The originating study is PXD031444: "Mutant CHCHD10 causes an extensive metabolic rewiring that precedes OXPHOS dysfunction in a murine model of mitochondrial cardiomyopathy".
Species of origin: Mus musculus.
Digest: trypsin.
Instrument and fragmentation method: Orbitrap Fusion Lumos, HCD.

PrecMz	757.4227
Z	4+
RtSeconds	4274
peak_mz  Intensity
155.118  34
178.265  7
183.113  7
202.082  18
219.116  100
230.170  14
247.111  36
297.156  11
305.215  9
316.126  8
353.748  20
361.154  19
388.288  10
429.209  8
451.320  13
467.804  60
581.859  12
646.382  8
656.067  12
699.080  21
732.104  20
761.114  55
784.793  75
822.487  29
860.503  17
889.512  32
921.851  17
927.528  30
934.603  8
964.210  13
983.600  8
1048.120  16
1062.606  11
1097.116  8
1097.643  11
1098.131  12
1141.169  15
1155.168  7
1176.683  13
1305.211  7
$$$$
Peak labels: y1 +K[TMTpro] (451.320) | y3(2+) +VR (353.748) | y5 +VE (934.603) | y5(2+) (467.804) | y7(2+) +ID (581.859) | y8(2+) +E (646.382) | y11(2+) +ELK[TMTpro] (983.600) | y11(3+) (656.067) | y12(2+) +E (1048.120) | y12(3+) (699.080) | y13(2+) +V (1097.643) | y13(3+) (732.104) | y14(2+) +S (1141.169) | y14(3+) (761.114) | y15(2+) +A (1176.683) | y15(3+) (784.793) | y16(3+) +L (822.487) | y17(3+) +N (860.503) | y18(3+) +S (889.512) | y19(3+) +N (927.528) | b2 +M[Oxidation]V (247.111) | b3 +N (361.154) | b2-CH4SO (183.113) | b3-CH4SO (297.156) | a2 (219.116) | int NS (202.082) | int NSN (316.126) | int NSNL (429.209) | cleaved tag (305.215)
Suggested sequence: M[Oxidation]VNSNLASVEELK[TMTpro]EIDVEVRK[TMTpro]
Assignment confidence: very high
Close rivals: none found
Modifications: oxidation on M1, a TMTpro tag on K13 and a TMTpro tag on K21; Formula: C118[13C]14H226N30[15N]4O43S; Monoisotopic mass: 3025.6615 Da; Error: +0.1 ppm; Bonds covered: 14 of 20